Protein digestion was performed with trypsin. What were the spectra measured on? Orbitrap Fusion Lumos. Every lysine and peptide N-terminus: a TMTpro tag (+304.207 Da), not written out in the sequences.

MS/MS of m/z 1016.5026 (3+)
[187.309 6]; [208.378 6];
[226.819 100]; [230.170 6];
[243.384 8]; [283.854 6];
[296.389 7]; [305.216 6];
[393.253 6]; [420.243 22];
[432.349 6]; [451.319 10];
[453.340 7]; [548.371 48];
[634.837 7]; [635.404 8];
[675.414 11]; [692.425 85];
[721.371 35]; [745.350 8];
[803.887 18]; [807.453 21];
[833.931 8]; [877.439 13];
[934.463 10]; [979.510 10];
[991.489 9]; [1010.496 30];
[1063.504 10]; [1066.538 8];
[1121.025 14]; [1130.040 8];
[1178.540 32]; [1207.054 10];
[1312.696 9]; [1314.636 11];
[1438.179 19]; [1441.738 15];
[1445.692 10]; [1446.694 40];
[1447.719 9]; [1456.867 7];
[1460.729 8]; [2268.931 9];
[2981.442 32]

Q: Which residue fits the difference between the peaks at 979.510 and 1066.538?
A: Observed 87.028, residue mass 87.032, matched to serine (S).

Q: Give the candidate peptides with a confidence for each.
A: DVRPPAGWEEPGASNNSGDN(+0.98)GSPK - near certain

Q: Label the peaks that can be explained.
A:
692.425	y4
548.371	y2
721.371	b10++
1178.540	b20++
1010.496	precursor-H2O+++
420.243	b1
807.453	y5
803.887	y14++
1441.738	b10
1121.025	b19++
877.439	b14++
1314.636	y23++
675.414	b3
934.463	b15++
451.319	y1
1207.054	b21++
979.510	y7
1063.504	b18++
991.489	b16++
1312.696	b9
1066.538	y8
833.931	b13++
635.404	y3
305.216	tag ion